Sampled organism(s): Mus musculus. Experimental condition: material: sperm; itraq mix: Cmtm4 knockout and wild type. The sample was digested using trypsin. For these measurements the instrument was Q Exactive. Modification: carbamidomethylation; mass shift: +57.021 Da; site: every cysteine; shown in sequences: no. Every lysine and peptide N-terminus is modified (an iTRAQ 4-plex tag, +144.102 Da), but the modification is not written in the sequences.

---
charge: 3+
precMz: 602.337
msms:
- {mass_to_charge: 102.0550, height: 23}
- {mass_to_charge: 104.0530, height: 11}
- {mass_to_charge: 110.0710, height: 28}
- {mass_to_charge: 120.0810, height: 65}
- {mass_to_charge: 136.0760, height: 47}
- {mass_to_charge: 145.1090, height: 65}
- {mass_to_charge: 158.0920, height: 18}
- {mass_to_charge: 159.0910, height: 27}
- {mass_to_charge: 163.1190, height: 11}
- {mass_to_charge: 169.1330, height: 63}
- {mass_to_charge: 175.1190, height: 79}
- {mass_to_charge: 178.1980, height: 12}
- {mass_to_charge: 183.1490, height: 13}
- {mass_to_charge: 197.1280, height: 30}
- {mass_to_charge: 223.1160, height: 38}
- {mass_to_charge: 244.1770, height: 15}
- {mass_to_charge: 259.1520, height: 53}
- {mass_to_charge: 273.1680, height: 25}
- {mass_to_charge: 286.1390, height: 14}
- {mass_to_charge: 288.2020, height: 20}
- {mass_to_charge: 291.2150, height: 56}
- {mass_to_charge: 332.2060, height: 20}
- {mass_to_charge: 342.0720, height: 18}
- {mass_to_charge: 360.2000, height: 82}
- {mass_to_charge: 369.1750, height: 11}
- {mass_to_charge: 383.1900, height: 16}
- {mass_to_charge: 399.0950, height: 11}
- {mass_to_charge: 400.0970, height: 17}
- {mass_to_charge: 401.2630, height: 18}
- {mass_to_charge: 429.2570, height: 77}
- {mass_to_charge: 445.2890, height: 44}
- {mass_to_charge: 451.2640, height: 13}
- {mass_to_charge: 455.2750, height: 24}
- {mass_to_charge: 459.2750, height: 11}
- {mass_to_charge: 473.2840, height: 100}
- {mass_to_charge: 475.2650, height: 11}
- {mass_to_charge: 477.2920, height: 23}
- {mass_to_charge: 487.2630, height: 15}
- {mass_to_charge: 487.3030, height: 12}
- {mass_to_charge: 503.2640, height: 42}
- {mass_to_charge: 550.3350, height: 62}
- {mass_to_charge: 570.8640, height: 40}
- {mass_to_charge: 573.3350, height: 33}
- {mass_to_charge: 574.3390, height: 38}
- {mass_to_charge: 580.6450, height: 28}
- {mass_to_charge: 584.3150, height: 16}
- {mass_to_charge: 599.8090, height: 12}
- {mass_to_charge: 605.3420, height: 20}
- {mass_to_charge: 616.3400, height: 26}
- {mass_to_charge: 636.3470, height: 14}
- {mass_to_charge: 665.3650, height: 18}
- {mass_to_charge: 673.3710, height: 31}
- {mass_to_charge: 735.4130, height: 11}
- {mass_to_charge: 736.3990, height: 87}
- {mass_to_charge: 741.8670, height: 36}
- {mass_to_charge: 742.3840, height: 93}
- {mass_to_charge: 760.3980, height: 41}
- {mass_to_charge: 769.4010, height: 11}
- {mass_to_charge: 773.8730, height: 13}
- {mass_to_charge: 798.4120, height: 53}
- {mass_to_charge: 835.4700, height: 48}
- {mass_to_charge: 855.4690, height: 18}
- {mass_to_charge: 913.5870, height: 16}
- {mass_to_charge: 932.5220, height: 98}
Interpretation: QTELGSLPVADVLYR - 99%
PTMs: only the fixed ones
Theoretical neutral mass: 1803.9852 Da
Matched intensity: 41%
Cleavages seen: 12 of 14
From protein: HECT domain E3 ubiquitin protein ligase 4 (Hectd4, E9Q2E4)
Taxon: Mus musculus
Precursor neutral mass: 1803.989 Da
Order not shown by the fragments: T2-E3, L13-Y14
Annotation: 102.0550 Imm-E | 136.0760 Imm-Y | 145.1090 whole tag | 158.0920 y1-NH3+ | 175.1190 y1+ | 273.1680 b1+ | 286.1390 VAD internal | 383.1900 PVAD internal | 451.2640 y3+ | 475.2650 a3+ | 503.2640 b3+ | 550.3350 y4+ | 616.3400 b4+ | 665.3650 y5+ | 673.3710 b5+ | 736.3990 y6+ | 742.3840 b6-H2O+ | 760.3980 b6+ | 835.4700 y7+ | 855.4690 b7-H2O+ | 932.5220 y8+